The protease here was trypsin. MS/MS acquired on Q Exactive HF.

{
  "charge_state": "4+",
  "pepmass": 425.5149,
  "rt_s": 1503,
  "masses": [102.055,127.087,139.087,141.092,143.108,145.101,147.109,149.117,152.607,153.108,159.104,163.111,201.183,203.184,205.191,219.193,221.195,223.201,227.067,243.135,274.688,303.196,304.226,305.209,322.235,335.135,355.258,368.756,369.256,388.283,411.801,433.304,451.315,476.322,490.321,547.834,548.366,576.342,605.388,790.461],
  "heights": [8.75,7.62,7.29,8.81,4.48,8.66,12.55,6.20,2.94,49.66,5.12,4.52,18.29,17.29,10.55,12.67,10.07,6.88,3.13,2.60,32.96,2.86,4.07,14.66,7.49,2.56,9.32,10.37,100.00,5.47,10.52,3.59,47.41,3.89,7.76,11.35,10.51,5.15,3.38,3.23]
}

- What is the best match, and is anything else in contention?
  (+304.21)-K(+304.21)LEDGPK(+304.21)
How sure: 0.98

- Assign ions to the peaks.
  imm. E	102.055
y2²⁺	274.688
y3²⁺	303.196
intact tag	305.209
b1²⁺	369.256
y1-H2O	433.304
y1	451.315
b3²⁺	490.321
b4²⁺	547.834
y2	548.366
b5²⁺	576.342
y3	605.388